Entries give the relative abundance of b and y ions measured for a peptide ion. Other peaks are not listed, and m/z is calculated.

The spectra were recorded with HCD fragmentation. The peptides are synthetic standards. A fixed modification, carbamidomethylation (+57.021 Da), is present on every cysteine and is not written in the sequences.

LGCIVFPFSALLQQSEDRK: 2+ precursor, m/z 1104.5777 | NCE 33
171.113 22 b2
303.214 186 y2
331.143 819 b3
418.241 54 y3
444.228 200 b4
543.296 115 b5
547.283 22 y4
634.315 67 y5
690.364 79 b6
759.899 117 y13^2+
762.374 83 y6
833.433 148 y14^2+
882.968 17 y15^2+
890.433 110 y7
1003.517 107 y8
1092.555 20 b10
1116.601 78 y9
1187.638 77 y10
1274.670 89 y11
1421.738 71 y12
1518.791 999 y13
1665.859 304 y14
1764.928 94 y15

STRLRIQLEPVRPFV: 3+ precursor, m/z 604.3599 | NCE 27
118.086 80 y1
307.690 87 b5^2+
345.188 76 b3
357.719 213 y6^2+
362.207 339 y3
364.232 83 b6^2+
428.262 106 b7^2+
484.804 145 b8^2+
549.325 844 b9^2+
599.353 499 y10^2+
647.385 131 b11^2+
714.430 999 y6
725.436 303 b12^2+
733.946 272 y12^2+
843.472 121 y7

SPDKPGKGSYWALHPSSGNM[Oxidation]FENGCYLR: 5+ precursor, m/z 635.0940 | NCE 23
175.119 93 y1
288.203 56 y2
391.684 47 y6^2+
451.266 113 y3
508.925 28 b14^3+
509.254 48 b10^2+
529.740 244 y8^2+
582.288 103 b6
599.297 80 b17^3+
611.297 215 y4
618.304 145 b18^3+
656.318 999 b19^3+
668.318 320 y5
694.354 47 b13^2+
705.330 919 b20^3+
754.353 97 b21^3+
762.883 90 b14^2+
782.361 546 y6
797.367 78 b22^3+
911.404 180 y7
983.974 92 b19^2+
1057.492 53 b20^2+

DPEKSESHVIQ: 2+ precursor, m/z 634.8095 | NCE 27
147.076 308 y1
213.087 51 b2
260.160 492 y2
342.130 93 b3
359.229 31 y3
455.699 396 b8^2+
464.248 37 y8^2+
470.225 41 b4
496.288 25 y4
505.233 730 b9^2+
528.770 48 y9^2+
557.257 27 b5
561.775 596 b10^2+
577.296 999 y10^2+
583.320 47 y5
686.299 26 b6
712.362 19 y6
773.331 15 b7
799.394 93 y7
910.390 64 b8
927.489 53 y8
1009.458 167 b9
1056.532 18 y9
1122.543 59 b10

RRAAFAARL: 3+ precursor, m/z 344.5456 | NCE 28
132.102 124 y1
157.108 235 b2^2+
192.627 70 b3^2+
215.642 37 y4^2+
228.146 64 b4^2+
288.203 27 y2
289.176 51 y5^2+
301.680 116 b5^2+
337.198 353 b6^2+
359.240 499 y3
372.717 358 b7^2+
430.277 999 y4
438.264 992 y8^2+
577.346 398 y5
648.383 139 y6
673.389 29 b6
719.420 144 y7

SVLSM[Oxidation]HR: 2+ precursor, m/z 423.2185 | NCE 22
175.119 53 y1
187.108 467 b2
273.626 41 y4^2+
300.192 63 b3
312.178 55 y2
330.168 844 y5^2+
379.703 98 y6^2+
387.224 8 b4
459.213 55 y3
534.259 7 b5
546.245 461 y4
659.329 999 y5
671.318 15 b6

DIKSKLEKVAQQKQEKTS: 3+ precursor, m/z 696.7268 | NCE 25
106.050 46 y1
207.098 273 y2
229.118 190 b2
335.193 165 y3
357.213 85 b3
444.245 127 b4
464.235 65 y4
471.785 93 b8^2+
521.319 212 b9^2+
524.275 141 y9^2+
556.837 138 b10^2+
572.340 82 b5
573.809 65 y10^2+
592.294 94 y5
620.867 97 b11^2+
637.857 90 y11^2+
684.896 88 b12^2+
702.378 145 y12^2+
720.389 105 y6
748.943 136 b13^2+
758.920 332 y13^2+
812.973 78 b14^2+
814.467 169 b7
822.968 204 y14^2+
848.447 56 y7
866.484 999 y15^2+
877.494 295 b15^2+
930.531 419 y16^2+
941.541 399 b16^2+
942.562 150 b8
976.506 78 y8
1047.543 118 y9

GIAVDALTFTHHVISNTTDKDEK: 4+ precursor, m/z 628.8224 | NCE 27
147.113 120 y1
171.113 573 b2
242.150 518 b3
276.155 224 y2
341.218 94 b4
519.277 44 y4
591.292 65 y15^3+
624.974 112 y16^3+
625.317 205 y11^2+
662.669 150 y17^3+
686.348 264 y18^3+
724.690 932 y19^3+
735.352 87 y6
757.713 426 y20^3+
762.376 92 y13^2+
781.392 999 y21^3+
836.400 157 y7
886.434 248 y15^2+
936.958 379 y16^2+
950.443 48 y8
993.500 185 y17^2+
1029.019 80 y18^2+
1037.475 90 y9
1086.532 153 y19^2+
1150.559 54 y10

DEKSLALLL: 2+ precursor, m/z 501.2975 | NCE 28
132.102 367 y1
245.077 20 b2
245.186 331 y2
322.666 9 b6^2+
358.270 18 y3
373.172 22 b3
379.208 32 b7^2+
435.750 12 b8^2+
460.204 15 b4
573.288 44 b5
644.325 277 b6
757.409 999 b7
870.493 208 b8

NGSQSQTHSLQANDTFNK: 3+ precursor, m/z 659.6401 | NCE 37
147.113 434 y1
172.072 878 b2
259.104 215 b3
261.156 999 y2
387.162 43 b4
408.224 456 y3
464.199 44 b9^2+
509.272 552 y4
620.289 47 b12^2+
624.299 338 y5
637.810 220 y11^2+
688.334 113 y12^2+
703.301 46 b7
738.342 395 y6
752.363 48 y13^2+
795.879 174 y14^2+
809.379 615 y7
903.424 107 y16^2+
927.391 46 b9
931.935 34 y17^2+
937.437 321 y8
1040.476 44 b10
1050.521 209 y9
1137.553 435 y10
1239.571 50 b12
1274.612 133 y11
1375.660 64 y12

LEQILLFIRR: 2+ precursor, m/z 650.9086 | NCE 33
175.119 999 y1
243.134 233 b2
331.220 74 y2
352.732 43 y5^2+
371.193 718 b3
444.304 92 y3
465.816 83 y7^2+
484.277 288 b4
529.845 986 y8^2+
591.373 157 y4
594.367 251 y9^2+
597.361 150 b5
704.457 206 y5
710.445 82 b6
817.541 259 y6
930.625 91 y7
1126.698 329 b9

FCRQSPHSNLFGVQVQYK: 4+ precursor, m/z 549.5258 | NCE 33
147.113 72 y1
269.155 7 y4^2+
308.106 6 b2
310.176 235 y2
333.184 15 y5^2+
372.166 17 b9^3+
382.719 6 y6^2+
438.235 137 y3
457.208 162 b7^2+
464.207 20 b3
500.725 138 b8^2+
537.303 333 y4
557.746 999 b9^2+
592.266 80 b4
614.288 794 b10^2+
629.309 6 b16^3+
665.362 419 y5
679.298 154 b5
687.822 156 b11^2+
716.333 671 b12^2+
764.430 50 y6
765.867 74 b13^2+
776.351 8 b6
821.452 222 y7
829.896 23 b14^2+
913.410 75 b7
968.520 8 y8
1000.442 8 b8
1114.485 8 b9
1227.569 5 b10

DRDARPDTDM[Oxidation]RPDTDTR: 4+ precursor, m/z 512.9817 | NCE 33
175.119 49 y1
272.135 24 b2
276.167 999 y2
307.654 83 b5^2+
387.162 316 b3
391.194 15 y3
413.694 157 b7^2+
449.202 43 b11^3+
464.218 74 b8^2+
492.241 78 y4
504.232 390 y8^2+
519.895 71 b13^3+
521.731 704 b9^2+
553.578 50 b14^3+
554.922 260 y14^3+
591.920 746 b15^3+
593.264 37 y15^3+
612.270 79 y10^2+
704.321 58 y6
718.310 54 y12^2+